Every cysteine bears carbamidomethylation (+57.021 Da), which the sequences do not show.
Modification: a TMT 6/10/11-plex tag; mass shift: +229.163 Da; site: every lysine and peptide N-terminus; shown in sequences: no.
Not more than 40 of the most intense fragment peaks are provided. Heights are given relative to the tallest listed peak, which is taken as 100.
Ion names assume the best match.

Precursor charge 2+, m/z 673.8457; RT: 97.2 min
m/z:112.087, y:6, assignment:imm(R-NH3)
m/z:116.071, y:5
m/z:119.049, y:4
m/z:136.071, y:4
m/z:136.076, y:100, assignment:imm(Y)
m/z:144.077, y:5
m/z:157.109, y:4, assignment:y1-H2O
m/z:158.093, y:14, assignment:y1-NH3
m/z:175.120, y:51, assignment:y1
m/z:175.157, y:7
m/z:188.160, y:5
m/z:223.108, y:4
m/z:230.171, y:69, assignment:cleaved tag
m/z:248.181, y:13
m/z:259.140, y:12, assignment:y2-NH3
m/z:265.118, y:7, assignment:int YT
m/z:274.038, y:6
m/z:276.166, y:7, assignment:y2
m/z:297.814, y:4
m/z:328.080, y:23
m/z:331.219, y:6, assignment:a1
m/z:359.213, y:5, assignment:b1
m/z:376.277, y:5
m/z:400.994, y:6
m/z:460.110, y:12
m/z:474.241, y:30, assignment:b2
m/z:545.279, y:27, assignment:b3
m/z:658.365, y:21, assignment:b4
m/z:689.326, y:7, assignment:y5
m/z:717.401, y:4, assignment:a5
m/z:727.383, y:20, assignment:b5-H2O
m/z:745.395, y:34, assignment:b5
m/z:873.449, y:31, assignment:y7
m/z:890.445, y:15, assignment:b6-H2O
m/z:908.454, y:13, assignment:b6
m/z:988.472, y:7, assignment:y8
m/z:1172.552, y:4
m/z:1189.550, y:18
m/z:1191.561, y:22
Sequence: EDAISYYTR (99%)
Mods: only the fixed ones; Chemical formula: C57[13C]4H92N13[15N]O20; Theoretical neutral mass: 1345.6717 Da; Bond coverage: 8 of 8; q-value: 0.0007; From protein: Mechanosensitive cation channel TMEM63A (Tmem63a, Q91YT8); Species: Mus musculus; Neutral mass: 1345.677 Da; Residues the ladder does not order: none

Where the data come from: Sample source (organism): Mus musculus. The study asks how the depalmitoylation enzyme APT1 (Lypla1) shapes insulin secretion and β-cell failure in diabetes. Palmitoylated proteins were enriched by acyl-resin assisted capture from pancreatic islets of APT1 global knockout mice and profiled by TMT-labelled proteomics to find APT1 substrates, leading to Scamp1. Conditions of this sample: material: pancreatic islets; extract: acyl-RAC palmitoylated protein enrichment. Enzyme: trypsin. The instrument used was Q Exactive HF.